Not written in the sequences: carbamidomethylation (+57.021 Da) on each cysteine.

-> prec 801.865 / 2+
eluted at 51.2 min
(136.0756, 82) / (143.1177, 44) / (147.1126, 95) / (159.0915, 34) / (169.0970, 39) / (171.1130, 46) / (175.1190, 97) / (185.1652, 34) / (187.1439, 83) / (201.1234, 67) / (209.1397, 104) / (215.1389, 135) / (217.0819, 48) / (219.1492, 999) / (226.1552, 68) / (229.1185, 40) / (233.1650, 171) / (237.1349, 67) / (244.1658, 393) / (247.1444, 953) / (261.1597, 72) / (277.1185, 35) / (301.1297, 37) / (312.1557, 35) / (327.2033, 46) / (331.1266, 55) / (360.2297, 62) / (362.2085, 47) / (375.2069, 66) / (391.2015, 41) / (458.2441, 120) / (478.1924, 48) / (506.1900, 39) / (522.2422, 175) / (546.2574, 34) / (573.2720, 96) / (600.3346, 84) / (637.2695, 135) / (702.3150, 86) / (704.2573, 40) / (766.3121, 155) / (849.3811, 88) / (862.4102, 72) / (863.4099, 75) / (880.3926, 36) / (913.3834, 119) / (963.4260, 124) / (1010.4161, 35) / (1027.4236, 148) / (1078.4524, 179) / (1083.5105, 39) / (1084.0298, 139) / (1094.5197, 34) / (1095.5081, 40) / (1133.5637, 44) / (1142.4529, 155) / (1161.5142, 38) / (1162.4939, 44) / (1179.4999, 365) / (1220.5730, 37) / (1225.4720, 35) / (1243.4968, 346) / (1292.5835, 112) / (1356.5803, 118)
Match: VFITDNFEDMM[+15.9949]PK
Confidence: 0.55
Alternative assignments: VFITDNFEDM[+15.9949]MPK (prob. 0.40)
The site of the modification is ambiguous.
Fragment ions (first sequence): a2 (219.1492); b2 (247.1444); y2 (244.1658); y10-CH4SO (1179.4999); y10 (1243.4968); y9-CH4SO (1078.4524); y4 (522.2422); int. FI-CO (233.1650); y9 (1142.4529); y6 (766.3121); y8 (1027.4236); y5 (637.2695); int. IT (215.1389); y8-CH4SO (963.4260); y4-CH4SO (458.2441); y7 (913.3834); y11 (1356.5803); y11-CH4SO (1292.5835); y5-CH4SO (573.2720); y1 (147.1126); y7-CH4SO (849.3811); y6-CH4SO (702.3150); int. IT-CO (187.1439); int. FI (261.1597); y2-H2O (226.1552); b3 (360.2297); int. TDN (331.1266); int. TDNF (478.1924); int. TD (217.0819); int. FIT (362.2085); y3-CH4SO (327.2033); y3 (391.2015); int. DNFE (506.1900); int. FE (277.1185)

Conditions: Protease for the digest: trypsin. The mass spectrometer used for acquisition was Orbitrap Fusion Lumos.